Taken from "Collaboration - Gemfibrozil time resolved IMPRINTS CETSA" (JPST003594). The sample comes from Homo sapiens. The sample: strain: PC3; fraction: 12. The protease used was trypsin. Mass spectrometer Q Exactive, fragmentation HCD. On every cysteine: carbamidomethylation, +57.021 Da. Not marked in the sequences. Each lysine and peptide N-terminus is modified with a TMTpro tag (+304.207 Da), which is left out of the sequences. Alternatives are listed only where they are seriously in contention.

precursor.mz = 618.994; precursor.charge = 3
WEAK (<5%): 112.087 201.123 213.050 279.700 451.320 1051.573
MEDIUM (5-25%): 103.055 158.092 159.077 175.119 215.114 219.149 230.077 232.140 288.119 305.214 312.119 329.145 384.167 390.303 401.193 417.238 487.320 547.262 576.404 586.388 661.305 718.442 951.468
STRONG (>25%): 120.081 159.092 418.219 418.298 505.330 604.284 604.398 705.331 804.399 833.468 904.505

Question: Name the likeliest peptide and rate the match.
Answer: LSVNDAFVTGEWGR
Probability correct: 99%
Other contenders: none close

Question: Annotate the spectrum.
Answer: 112.087 R-NH3 immonium; 120.081 F immonium; 158.092 y1-NH3; 159.077 internal TG; 159.092 W immonium; 175.119 y1; 201.123 internal VT; 215.114 y2-NH3; 230.077 internal ND; 232.140 y2; 288.119 internal TGE; 305.214 whole tag; 329.145 internal VND; 390.303 a1; 401.193 y3-NH3; 418.219 y3; 418.298 b1; 487.320 b2-H2O; 505.330 b2; 547.262 y4; 576.404 a3; 586.388 b3-H2O; 604.284 y5; 604.398 b3; 705.331 y6; 718.442 b4; 804.399 y7; 833.468 b5; 904.505 b6; 951.468 y8; 1051.573 b7